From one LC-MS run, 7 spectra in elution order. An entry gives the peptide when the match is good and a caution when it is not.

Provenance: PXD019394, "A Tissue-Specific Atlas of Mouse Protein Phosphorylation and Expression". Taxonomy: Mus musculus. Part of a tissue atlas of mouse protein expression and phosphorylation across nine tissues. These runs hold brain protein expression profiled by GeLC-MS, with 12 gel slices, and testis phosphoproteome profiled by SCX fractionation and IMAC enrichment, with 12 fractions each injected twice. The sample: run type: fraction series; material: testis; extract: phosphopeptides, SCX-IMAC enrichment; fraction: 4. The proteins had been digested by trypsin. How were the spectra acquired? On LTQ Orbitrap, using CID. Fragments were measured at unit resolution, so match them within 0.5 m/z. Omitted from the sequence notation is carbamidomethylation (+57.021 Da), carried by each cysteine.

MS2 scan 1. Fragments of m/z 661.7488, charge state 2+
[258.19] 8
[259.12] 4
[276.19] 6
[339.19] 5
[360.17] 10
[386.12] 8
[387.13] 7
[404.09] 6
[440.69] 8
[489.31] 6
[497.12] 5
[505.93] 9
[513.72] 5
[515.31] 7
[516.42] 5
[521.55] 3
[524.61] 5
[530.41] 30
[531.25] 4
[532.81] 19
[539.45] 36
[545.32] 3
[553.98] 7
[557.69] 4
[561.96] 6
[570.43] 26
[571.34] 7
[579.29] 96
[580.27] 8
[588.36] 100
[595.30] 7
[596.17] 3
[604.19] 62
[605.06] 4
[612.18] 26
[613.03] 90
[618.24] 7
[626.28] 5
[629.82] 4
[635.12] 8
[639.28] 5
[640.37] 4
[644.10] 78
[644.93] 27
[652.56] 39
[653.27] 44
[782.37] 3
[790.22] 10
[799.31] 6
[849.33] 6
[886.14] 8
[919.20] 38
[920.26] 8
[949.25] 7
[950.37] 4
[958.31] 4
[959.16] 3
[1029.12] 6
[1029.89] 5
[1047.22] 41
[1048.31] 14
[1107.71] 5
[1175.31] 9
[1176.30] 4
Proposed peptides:
- TPS(ph)ASHEEQQE 0.50
- T(ph)PSASHEEQQE 0.50
Too few site-determining ions to place the modification firmly.
Observed mass: 1321.483 Da
Peak labels under the best match:
[258.19] 8 unassigned
[259.12] 4 unassigned
[276.19] 6 unassigned
[339.19] 5 b4-H3PO4
[360.17] 10 unassigned
[386.12] 8 y3-H2O
[387.13] 7 unassigned
[404.09] 6 y3
[440.69] 8 unassigned
[489.31] 6 unassigned
[497.12] 5 unassigned
[505.93] 9 b5-H2O
[513.72] 5 y9-H3PO4 2+
[515.31] 7 unassigned
[516.42] 5 unassigned
[521.55] 3 unassigned
[524.61] 5 unassigned
[530.41] 30 unassigned
[531.25] 4 unassigned
[532.81] 19 unassigned
[539.45] 36 b10-H3PO4 2+
[545.32] 3 unassigned
[553.98] 7 unassigned
[557.69] 4 unassigned
[561.96] 6 unassigned
[570.43] 26 unassigned
[571.34] 7 unassigned
[579.29] 96 unassigned
[580.27] 8 unassigned
[588.36] 100 b10 2+
[595.30] 7 unassigned
[596.17] 3 unassigned
[604.19] 62 unassigned
[605.06] 4 unassigned
[612.18] 26 unassigned
[613.03] 90 prec-H3PO4 2+
[618.24] 7 unassigned
[626.28] 5 unassigned
[629.82] 4 unassigned
[635.12] 8 unassigned
[639.28] 5 unassigned
[640.37] 4 unassigned
[644.10] 78 unassigned
[644.93] 27 unassigned
[652.56] 39 prec-H2O 2+
[653.27] 44 unassigned
[782.37] 3 unassigned
[790.22] 10 b7
[799.31] 6 y6
[849.33] 6 unassigned
[886.14] 8 y7
[919.20] 38 b8
[920.26] 8 b8 13C
[949.25] 7 b9-H3PO4
[950.37] 4 b9-H3PO4 13C
[958.31] 4 unassigned
[959.16] 3 unassigned
[1029.12] 6 unassigned
[1029.89] 5 unassigned
[1047.22] 41 b9
[1048.31] 14 b9 13C
[1107.71] 5 unassigned
[1175.31] 9 b10
[1176.30] 4 b10 13C

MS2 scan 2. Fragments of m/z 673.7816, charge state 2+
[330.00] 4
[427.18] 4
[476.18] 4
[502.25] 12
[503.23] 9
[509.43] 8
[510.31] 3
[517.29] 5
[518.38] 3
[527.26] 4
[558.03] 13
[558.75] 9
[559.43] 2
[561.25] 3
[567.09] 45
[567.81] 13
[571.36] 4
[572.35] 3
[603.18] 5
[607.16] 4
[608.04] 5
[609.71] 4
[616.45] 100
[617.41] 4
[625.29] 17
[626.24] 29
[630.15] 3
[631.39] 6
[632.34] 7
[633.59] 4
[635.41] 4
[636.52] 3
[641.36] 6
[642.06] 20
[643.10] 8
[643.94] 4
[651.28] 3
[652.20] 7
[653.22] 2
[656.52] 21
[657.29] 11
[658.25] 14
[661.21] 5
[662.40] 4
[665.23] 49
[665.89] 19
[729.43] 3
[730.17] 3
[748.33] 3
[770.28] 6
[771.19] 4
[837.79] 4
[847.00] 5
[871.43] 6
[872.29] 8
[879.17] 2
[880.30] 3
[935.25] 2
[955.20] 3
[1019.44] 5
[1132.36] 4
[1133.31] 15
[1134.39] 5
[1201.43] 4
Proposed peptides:
- TLNM(ox)TTS(ph)PEEK 0.95
Bond coverage: 4 of 10
Observed mass: 1345.549 Da
Peak labels:
[330.00] 4 unassigned
[427.18] 4 unassigned
[476.18] 4 b4
[502.25] 12 y4
[503.23] 9 unassigned
[509.43] 8 unassigned
[510.31] 3 unassigned
[517.29] 5 unassigned
[518.38] 3 unassigned
[527.26] 4 unassigned
[558.03] 13 unassigned
[558.75] 9 unassigned
[559.43] 2 unassigned
[561.25] 3 unassigned
[567.09] 45 y9 2+
[567.81] 13 unassigned
[571.36] 4 y5-H3PO4
[572.35] 3 unassigned
[603.18] 5 unassigned
[607.16] 4 unassigned
[608.04] 5 unassigned
[609.71] 4 unassigned
[616.45] 100 unassigned
[617.41] 4 unassigned
[625.29] 17 unassigned
[626.24] 29 unassigned
[630.15] 3 unassigned
[631.39] 6 unassigned
[632.34] 7 unassigned
[633.59] 4 unassigned
[635.41] 4 unassigned
[636.52] 3 unassigned
[641.36] 6 unassigned
[642.06] 20 unassigned
[643.10] 8 unassigned
[643.94] 4 unassigned
[651.28] 3 y5-H2O
[652.20] 7 y5-NH3
[653.22] 2 y5-NH3 13C
[656.52] 21 unassigned
[657.29] 11 unassigned
[658.25] 14 unassigned
[661.21] 5 b6-NH3
[662.40] 4 unassigned
[665.23] 49 prec-H2O 2+
[665.89] 19 unassigned
[729.43] 3 unassigned
[730.17] 3 unassigned
[748.33] 3 unassigned
[770.28] 6 y6
[771.19] 4 y6 13C
[837.79] 4 unassigned
[847.00] 5 unassigned
[871.43] 6 y7
[872.29] 8 unassigned
[879.17] 2 unassigned
[880.30] 3 unassigned
[935.25] 2 unassigned
[955.20] 3 unassigned
[1019.44] 5 unassigned
[1132.36] 4 y9
[1133.31] 15 unassigned
[1134.39] 5 unassigned
[1201.43] 4 unassigned

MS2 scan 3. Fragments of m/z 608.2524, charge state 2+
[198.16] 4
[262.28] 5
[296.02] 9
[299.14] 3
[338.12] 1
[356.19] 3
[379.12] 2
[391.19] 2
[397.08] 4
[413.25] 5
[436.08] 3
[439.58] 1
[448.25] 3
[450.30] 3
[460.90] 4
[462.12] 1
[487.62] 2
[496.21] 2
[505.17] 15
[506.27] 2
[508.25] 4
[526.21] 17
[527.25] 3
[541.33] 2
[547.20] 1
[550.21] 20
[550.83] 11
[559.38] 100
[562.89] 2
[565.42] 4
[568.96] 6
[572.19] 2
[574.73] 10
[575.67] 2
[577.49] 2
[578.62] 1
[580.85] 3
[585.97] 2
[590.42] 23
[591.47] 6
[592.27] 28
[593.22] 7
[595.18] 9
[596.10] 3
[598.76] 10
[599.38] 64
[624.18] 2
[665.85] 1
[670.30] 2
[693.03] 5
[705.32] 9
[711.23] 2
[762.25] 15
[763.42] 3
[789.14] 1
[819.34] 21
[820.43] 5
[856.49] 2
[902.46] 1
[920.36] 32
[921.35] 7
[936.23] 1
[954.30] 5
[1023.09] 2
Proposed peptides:
- S(ph)GATGGLSGGESR 0.99
Bond coverage: 9 of 12
Observed mass: 1214.490 Da
Peak labels:
[198.16] 4 b3-H3PO4
[262.28] 5 unassigned
[296.02] 9 b3
[299.14] 3 b4-H3PO4
[338.12] 1 unassigned
[356.19] 3 b5-H3PO4
[379.12] 2 unassigned
[391.19] 2 y3
[397.08] 4 b4
[413.25] 5 b6-H3PO4
[436.08] 3 b5-H2O
[439.58] 1 unassigned
[448.25] 3 y4
[450.30] 3 unassigned
[460.90] 4 unassigned
[462.12] 1 unassigned
[487.62] 2 unassigned
[496.21] 2 unassigned
[505.17] 15 y5
[506.27] 2 y5 13C
[508.25] 4 unassigned
[526.21] 17 b7-H3PO4
[527.25] 3 b7-H3PO4 13C
[541.33] 2 unassigned
[547.20] 1 unassigned
[550.21] 20 unassigned
[550.83] 11 unassigned
[559.38] 100 prec-H3PO4 2+
[562.89] 2 unassigned
[565.42] 4 unassigned
[568.96] 6 unassigned
[572.19] 2 unassigned
[574.73] 10 unassigned
[575.67] 2 unassigned
[577.49] 2 unassigned
[578.62] 1 unassigned
[580.85] 3 unassigned
[585.97] 2 unassigned
[590.42] 23 unassigned
[591.47] 6 unassigned
[592.27] 28 y6
[593.22] 7 y6 13C
[595.18] 9 unassigned
[596.10] 3 unassigned
[598.76] 10 unassigned
[599.38] 64 prec-H2O 2+
[624.18] 2 b7
[665.85] 1 unassigned
[670.30] 2 b9-H3PO4
[693.03] 5 unassigned
[705.32] 9 y7
[711.23] 2 b8
[762.25] 15 y8
[763.42] 3 y8 13C
[789.14] 1 unassigned
[819.34] 21 y9
[820.43] 5 y9 13C
[856.49] 2 unassigned
[902.46] 1 unassigned
[920.36] 32 y10
[921.35] 7 y10 13C
[936.23] 1 unassigned
[954.30] 5 b11
[1023.09] 2 unassigned

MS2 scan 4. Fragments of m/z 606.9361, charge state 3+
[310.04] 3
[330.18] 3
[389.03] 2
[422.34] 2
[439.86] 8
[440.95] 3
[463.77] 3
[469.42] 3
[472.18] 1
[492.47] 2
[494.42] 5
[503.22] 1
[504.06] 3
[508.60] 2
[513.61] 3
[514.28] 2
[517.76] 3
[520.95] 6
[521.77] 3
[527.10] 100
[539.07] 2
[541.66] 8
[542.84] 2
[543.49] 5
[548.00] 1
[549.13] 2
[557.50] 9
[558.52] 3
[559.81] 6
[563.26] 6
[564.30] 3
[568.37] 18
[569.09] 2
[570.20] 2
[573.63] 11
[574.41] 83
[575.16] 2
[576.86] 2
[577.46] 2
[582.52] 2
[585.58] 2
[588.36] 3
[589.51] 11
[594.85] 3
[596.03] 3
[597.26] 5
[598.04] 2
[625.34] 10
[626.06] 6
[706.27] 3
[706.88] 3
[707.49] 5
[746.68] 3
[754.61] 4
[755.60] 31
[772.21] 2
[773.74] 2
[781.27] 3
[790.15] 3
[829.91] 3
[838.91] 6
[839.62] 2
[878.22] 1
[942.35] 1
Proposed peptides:
- AAS(ph)PYSQRPAS(ph)PTAVR 0.98
Bond coverage: 6 of 15
Observed mass: 1817.786 Da
Peak labels:
[310.04] 3 b3
[330.18] 3 unassigned
[389.03] 2 unassigned
[422.34] 2 unassigned
[439.86] 8 y8 2+
[440.95] 3 unassigned
[463.77] 3 unassigned
[469.42] 3 unassigned
[472.18] 1 unassigned
[492.47] 2 unassigned
[494.42] 5 unassigned
[503.22] 1 unassigned
[504.06] 3 unassigned
[508.60] 2 unassigned
[513.61] 3 unassigned
[514.28] 2 unassigned
[517.76] 3 y9 2+
[520.95] 6 unassigned
[521.77] 3 unassigned
[527.10] 100 y14-H3PO4 3+
[539.07] 2 unassigned
[541.66] 8 unassigned
[542.84] 2 unassigned
[543.49] 5 unassigned
[548.00] 1 unassigned
[549.13] 2 unassigned
[557.50] 9 unassigned
[558.52] 3 unassigned
[559.81] 6 unassigned
[563.26] 6 unassigned
[564.30] 3 unassigned
[568.37] 18 unassigned
[569.09] 2 unassigned
[570.20] 2 unassigned
[573.63] 11 unassigned
[574.41] 83 prec-H3PO4 3+
[575.16] 2 unassigned
[576.86] 2 unassigned
[577.46] 2 unassigned
[582.52] 2 unassigned
[585.58] 2 unassigned
[588.36] 3 unassigned
[589.51] 11 b11-H3PO4 2+
[594.85] 3 unassigned
[596.03] 3 unassigned
[597.26] 5 unassigned
[598.04] 2 unassigned
[625.34] 10 y11 2+
[626.06] 6 unassigned
[706.27] 3 unassigned
[706.88] 3 unassigned
[707.49] 5 unassigned
[746.68] 3 unassigned
[754.61] 4 unassigned
[755.60] 31 y13 2+
[772.21] 2 unassigned
[773.74] 2 unassigned
[781.27] 3 y7
[790.15] 3 unassigned
[829.91] 3 unassigned
[838.91] 6 y14 2+
[839.62] 2 unassigned
[878.22] 1 unassigned
[942.35] 1 unassigned

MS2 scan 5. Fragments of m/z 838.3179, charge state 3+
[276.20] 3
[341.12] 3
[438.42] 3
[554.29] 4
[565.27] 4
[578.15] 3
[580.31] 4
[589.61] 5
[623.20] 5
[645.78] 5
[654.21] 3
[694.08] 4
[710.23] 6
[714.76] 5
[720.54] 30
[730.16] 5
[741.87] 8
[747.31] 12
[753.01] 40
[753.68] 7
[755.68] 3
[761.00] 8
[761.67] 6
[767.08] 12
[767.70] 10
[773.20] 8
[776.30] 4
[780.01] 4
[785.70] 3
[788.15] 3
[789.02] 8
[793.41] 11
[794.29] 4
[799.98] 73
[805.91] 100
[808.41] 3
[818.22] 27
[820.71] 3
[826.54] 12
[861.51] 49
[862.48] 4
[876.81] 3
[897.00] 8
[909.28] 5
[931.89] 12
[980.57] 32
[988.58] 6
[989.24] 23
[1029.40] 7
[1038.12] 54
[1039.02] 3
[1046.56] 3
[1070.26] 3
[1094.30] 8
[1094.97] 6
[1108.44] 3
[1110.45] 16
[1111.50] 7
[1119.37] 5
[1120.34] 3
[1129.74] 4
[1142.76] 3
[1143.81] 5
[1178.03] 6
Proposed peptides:
- AS(ph)SIDS(ph)ASNTELQTHDMSSDEK 0.50
- ASS(ph)IDS(ph)ASNTELQTHDMSSDEK 0.40
Too few site-determining ions to place the modification firmly.
Observed mass: 2511.932 Da
Peak labels under the best match:
[276.20] 3 y2
[341.12] 3 b4-H3PO4
[438.42] 3 unassigned
[554.29] 4 b5
[565.27] 4 y5
[578.15] 3 unassigned
[580.31] 4 unassigned
[589.61] 5 unassigned
[623.20] 5 b6-H3PO4
[645.78] 5 y11 2+
[654.21] 3 unassigned
[694.08] 4 unassigned
[710.23] 6 unassigned
[714.76] 5 unassigned
[720.54] 30 unassigned
[730.16] 5 unassigned
[741.87] 8 unassigned
[747.31] 12 unassigned
[753.01] 40 unassigned
[753.68] 7 unassigned
[755.68] 3 unassigned
[761.00] 8 y13 2+
[761.67] 6 unassigned
[767.08] 12 unassigned
[767.70] 10 unassigned
[773.20] 8 unassigned
[776.30] 4 unassigned
[780.01] 4 unassigned
[785.70] 3 unassigned
[788.15] 3 unassigned
[789.02] 8 unassigned
[793.41] 11 y7-H2O
[794.29] 4 unassigned
[799.98] 73 unassigned
[805.91] 100 prec-H3PO4 3+
[808.41] 3 unassigned
[818.22] 27 y14 2+
[820.71] 3 unassigned
[826.54] 12 unassigned
[861.51] 49 y15 2+
[862.48] 4 unassigned
[876.81] 3 unassigned
[897.00] 8 y16 2+
[909.28] 5 unassigned
[931.89] 12 y17-H3PO4 2+
[980.57] 32 y17 2+
[988.58] 6 unassigned
[989.24] 23 y18-H3PO4 2+
[1029.40] 7 unassigned
[1038.12] 54 y18 2+
[1039.02] 3 unassigned
[1046.56] 3 unassigned
[1070.26] 3 unassigned
[1094.30] 8 b10
[1094.97] 6 unassigned
[1108.44] 3 unassigned
[1110.45] 16 b20-H2O 2+
[1111.50] 7 unassigned
[1119.37] 5 b20 2+
[1120.34] 3 unassigned
[1129.74] 4 unassigned
[1142.76] 3 unassigned
[1143.81] 5 unassigned
[1178.03] 6 unassigned

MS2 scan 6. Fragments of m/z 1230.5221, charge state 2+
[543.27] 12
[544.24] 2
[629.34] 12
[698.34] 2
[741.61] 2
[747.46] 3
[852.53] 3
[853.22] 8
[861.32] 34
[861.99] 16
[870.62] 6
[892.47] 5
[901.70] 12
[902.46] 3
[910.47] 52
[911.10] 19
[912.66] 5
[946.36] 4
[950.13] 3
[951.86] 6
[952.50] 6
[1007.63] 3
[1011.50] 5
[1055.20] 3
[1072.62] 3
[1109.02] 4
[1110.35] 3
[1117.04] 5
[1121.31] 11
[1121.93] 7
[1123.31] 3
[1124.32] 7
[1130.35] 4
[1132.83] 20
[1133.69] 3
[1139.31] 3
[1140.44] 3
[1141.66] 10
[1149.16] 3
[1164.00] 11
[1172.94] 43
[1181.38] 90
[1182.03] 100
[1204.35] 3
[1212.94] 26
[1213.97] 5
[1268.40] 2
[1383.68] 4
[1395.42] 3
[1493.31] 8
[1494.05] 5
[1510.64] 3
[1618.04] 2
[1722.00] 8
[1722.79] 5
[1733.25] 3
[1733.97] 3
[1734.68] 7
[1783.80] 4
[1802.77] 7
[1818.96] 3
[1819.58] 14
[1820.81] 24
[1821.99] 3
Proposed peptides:
- SMLQT(ph)PPDQNLSGSKS(ph)PCPQK 0.70
- SMLQT(ph)PPDQNLSGS(ph)KSPCPQK 0.05
- S(ph)MLQTPPDQNLSGSKS(ph)PCPQK 0.05
- something unlisted 0.20
Too few site-determining ions to place the modification firmly.
Observed mass: 2459.030 Da
Peak labels under the best match:
[543.27] 12 b5-H3PO4
[544.24] 2 b5-H3PO4 13C
[629.34] 12 y5
[698.34] 2 y6-H3PO4
[741.61] 2 unassigned
[747.46] 3 unassigned
[852.53] 3 b8-H3PO4
[853.22] 8 unassigned
[861.32] 34 y16-H3PO4 2+
[861.99] 16 y15 2+
[870.62] 6 unassigned
[892.47] 5 unassigned
[901.70] 12 y16-H2O 2+
[902.46] 3 unassigned
[910.47] 52 y16 2+
[911.10] 19 unassigned
[912.66] 5 unassigned
[946.36] 4 unassigned
[950.13] 3 unassigned
[951.86] 6 unassigned
[952.50] 6 unassigned
[1007.63] 3 unassigned
[1011.50] 5 y8
[1055.20] 3 unassigned
[1072.62] 3 y19-H3PO4 2+
[1109.02] 4 unassigned
[1110.35] 3 unassigned
[1117.04] 5 unassigned
[1121.31] 11 y19 2+
[1121.93] 7 unassigned
[1123.31] 3 unassigned
[1124.32] 7 unassigned
[1130.35] 4 unassigned
[1132.83] 20 unassigned
[1133.69] 3 unassigned
[1139.31] 3 unassigned
[1140.44] 3 unassigned
[1141.66] 10 unassigned
[1149.16] 3 unassigned
[1164.00] 11 unassigned
[1172.94] 43 unassigned
[1181.38] 90 prec-H3PO4 2+
[1182.03] 100 unassigned
[1204.35] 3 unassigned
[1212.94] 26 unassigned
[1213.97] 5 unassigned
[1268.40] 2 unassigned
[1383.68] 4 unassigned
[1395.42] 3 unassigned
[1493.31] 8 unassigned
[1494.05] 5 unassigned
[1510.64] 3 y13
[1618.04] 2 unassigned
[1722.00] 8 y16-H3PO4
[1722.79] 5 unassigned
[1733.25] 3 unassigned
[1733.97] 3 unassigned
[1734.68] 7 unassigned
[1783.80] 4 unassigned
[1802.77] 7 y16-NH3
[1818.96] 3 unassigned
[1819.58] 14 y16
[1820.81] 24 unassigned
[1821.99] 3 unassigned

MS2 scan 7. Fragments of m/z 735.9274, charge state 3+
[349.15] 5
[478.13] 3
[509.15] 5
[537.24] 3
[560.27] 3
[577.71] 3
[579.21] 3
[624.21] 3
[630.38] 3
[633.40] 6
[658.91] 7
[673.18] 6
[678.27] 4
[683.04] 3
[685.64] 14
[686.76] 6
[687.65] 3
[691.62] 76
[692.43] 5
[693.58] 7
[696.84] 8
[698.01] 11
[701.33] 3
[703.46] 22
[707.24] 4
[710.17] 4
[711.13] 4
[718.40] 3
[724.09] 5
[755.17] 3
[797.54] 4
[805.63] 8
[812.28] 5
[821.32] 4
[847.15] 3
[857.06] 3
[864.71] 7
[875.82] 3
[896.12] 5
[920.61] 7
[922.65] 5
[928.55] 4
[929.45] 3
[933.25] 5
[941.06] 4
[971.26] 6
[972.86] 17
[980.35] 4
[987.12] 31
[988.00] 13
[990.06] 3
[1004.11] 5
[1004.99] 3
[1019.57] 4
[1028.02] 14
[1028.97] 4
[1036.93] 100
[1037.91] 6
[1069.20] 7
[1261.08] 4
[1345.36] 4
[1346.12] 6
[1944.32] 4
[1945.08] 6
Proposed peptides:
- MDDFSSEEQFES(ph)ESESKD 0.90
- MDDFSSEEQFESES(ph)ESKD 0.05
Too few site-determining ions to place the modification firmly.
Bond coverage: 12 of 17
Observed mass: 2204.760 Da
Peak labels under the best match:
[349.15] 5 y3
[478.13] 3 y4
[509.15] 5 b4
[537.24] 3 unassigned
[560.27] 3 unassigned
[577.71] 3 unassigned
[579.21] 3 unassigned
[624.21] 3 unassigned
[630.38] 3 unassigned
[633.40] 6 y10 2+
[658.91] 7 unassigned
[673.18] 6 b11 2+
[678.27] 4 unassigned
[683.04] 3 b6
[685.64] 14 unassigned
[686.76] 6 unassigned
[687.65] 3 unassigned
[691.62] 76 unassigned
[692.43] 5 unassigned
[693.58] 7 unassigned
[696.84] 8 unassigned
[698.01] 11 y11 2+
[701.33] 3 unassigned
[703.46] 22 prec-H3PO4 3+
[707.24] 4 unassigned
[710.17] 4 unassigned
[711.13] 4 unassigned
[718.40] 3 unassigned
[724.09] 5 unassigned
[755.17] 3 unassigned
[797.54] 4 unassigned
[805.63] 8 unassigned
[812.28] 5 b7
[821.32] 4 b13 2+
[847.15] 3 unassigned
[857.06] 3 unassigned
[864.71] 7 b14 2+
[875.82] 3 unassigned
[896.12] 5 unassigned
[920.61] 7 unassigned
[922.65] 5 unassigned
[928.55] 4 unassigned
[929.45] 3 unassigned
[933.25] 5 unassigned
[941.06] 4 unassigned
[971.26] 6 unassigned
[972.86] 17 b16 2+
[980.35] 4 y16 2+
[987.12] 31 unassigned
[988.00] 13 unassigned
[990.06] 3 unassigned
[1004.11] 5 unassigned
[1004.99] 3 unassigned
[1019.57] 4 unassigned
[1028.02] 14 b17-H2O 2+
[1028.97] 4 unassigned
[1036.93] 100 b17 2+
[1037.91] 6 unassigned
[1069.20] 7 b9
[1261.08] 4 unassigned
[1345.36] 4 b11
[1346.12] 6 unassigned
[1944.32] 4 unassigned
[1945.08] 6 unassigned